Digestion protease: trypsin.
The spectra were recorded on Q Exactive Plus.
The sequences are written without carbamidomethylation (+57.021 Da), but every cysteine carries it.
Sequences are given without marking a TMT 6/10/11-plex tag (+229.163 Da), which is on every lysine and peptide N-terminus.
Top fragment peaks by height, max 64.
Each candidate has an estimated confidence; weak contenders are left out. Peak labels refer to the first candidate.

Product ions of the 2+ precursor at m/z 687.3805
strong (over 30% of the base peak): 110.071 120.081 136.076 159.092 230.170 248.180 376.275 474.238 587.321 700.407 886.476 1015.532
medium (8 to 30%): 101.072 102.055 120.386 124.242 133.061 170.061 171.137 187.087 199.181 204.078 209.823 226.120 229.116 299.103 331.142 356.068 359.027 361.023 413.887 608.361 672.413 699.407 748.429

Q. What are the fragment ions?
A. imm E (102.055), y1 (133.061), imm W (159.092), y2-NH3 (229.116), cleaved tag (230.170), b2 (474.238), b3 (587.321), a4 (672.413), b4 (700.407), b5 (886.476), b6 (1015.532)

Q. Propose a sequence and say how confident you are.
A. EDLIWELLN
Est. probability: 0.95
Alternatives: none in contention

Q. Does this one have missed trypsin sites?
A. No.

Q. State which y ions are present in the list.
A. y1.